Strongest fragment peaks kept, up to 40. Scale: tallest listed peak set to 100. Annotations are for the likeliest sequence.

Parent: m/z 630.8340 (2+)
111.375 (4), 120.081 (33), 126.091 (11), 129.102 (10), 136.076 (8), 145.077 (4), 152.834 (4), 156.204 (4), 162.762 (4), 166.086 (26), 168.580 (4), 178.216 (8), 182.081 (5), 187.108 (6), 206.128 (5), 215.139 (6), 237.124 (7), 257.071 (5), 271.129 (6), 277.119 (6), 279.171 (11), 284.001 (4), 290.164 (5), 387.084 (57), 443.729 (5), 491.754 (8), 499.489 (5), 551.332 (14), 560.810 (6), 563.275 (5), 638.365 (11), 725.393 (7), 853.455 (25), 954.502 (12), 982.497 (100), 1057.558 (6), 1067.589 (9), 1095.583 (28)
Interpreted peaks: 120.081 is immonium F, 166.086 is y_1, 279.171 is y_2, 491.754 is b_9^2, 551.332 is b_5, 638.365 is b_6, 725.393 is b_7, 853.455 is b_8, 954.502 is a_9, 982.497 is b_9, 1067.589 is a_10, 1095.583 is b_10
Suggested sequence: (-17.03)-QRIGLSSQELF
Conf.: very high
Modified residues: cyclisation to pyroglutamate on the N-terminus | Formula: C56H89N15O18 | Monoisotopic mass: 1259.6510 Da | Precursor error: +1.9 ppm | Matched intensity: 59% | Backbone bonds with an ion: 6 of 10 | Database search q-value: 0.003 | Protein's organism: Homo sapiens | Stretches of unproven order: Q1-L5

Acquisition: The biological material was derived from Homo sapiens. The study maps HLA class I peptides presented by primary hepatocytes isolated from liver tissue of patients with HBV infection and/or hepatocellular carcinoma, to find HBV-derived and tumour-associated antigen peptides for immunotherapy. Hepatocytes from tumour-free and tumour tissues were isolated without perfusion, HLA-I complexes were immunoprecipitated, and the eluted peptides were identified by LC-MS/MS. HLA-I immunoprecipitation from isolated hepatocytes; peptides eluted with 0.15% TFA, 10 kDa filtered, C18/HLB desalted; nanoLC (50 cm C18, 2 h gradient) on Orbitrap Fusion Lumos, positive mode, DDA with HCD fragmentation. The sample: extract: HLA-I bound peptides (immunoprecipitation). No protease step here; the peptides were measured undigested. Measured on Orbitrap Fusion Lumos (HCD).